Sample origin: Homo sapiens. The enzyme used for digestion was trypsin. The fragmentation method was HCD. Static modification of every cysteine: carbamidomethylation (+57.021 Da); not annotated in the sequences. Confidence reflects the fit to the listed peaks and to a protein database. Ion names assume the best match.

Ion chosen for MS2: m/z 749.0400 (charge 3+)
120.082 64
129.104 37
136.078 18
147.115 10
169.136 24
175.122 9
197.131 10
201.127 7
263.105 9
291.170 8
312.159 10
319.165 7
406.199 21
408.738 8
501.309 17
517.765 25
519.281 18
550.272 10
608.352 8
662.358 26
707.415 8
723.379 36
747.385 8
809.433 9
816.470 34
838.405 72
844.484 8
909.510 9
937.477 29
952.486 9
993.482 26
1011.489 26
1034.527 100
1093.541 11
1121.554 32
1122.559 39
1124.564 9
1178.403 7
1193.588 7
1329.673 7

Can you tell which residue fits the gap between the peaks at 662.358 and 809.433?
The match is phenylalanine (F): gap 147.075, residue mass 147.068.

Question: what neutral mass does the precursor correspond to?
The neutral mass is 2244.098 Da, from (m/z − 1.00728) × 3.

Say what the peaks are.
120.082 is immonium F; 129.104 is y1-H2O; 136.078 is immonium Y; 147.115 is y1; 169.136 is int(PV-CO); 197.131 is int(PV); 201.127 is int(SL); 263.105 is int(FD); 312.159 is int(PVN[Deamidated]); 319.165 is y3; 406.199 is y4; 517.765 is y10++; 519.281 is y5; 662.358 is b6; 723.379 is y7; 809.433 is b7; 838.405 is y8; 937.477 is y9; 993.482 is b9-H2O; 1011.489 is b9; 1034.527 is y10; 1121.554 is y11; 1122.559 is y11 isotope; 1124.564 is b10; 1193.588 is b11-H2O

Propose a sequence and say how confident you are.
AKYDAIFDSLSPVN[Deamidated]GFLSGDK
Conf.: high

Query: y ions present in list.
y1, y3, y4, y5, y7, y8, y9, y10 and y11.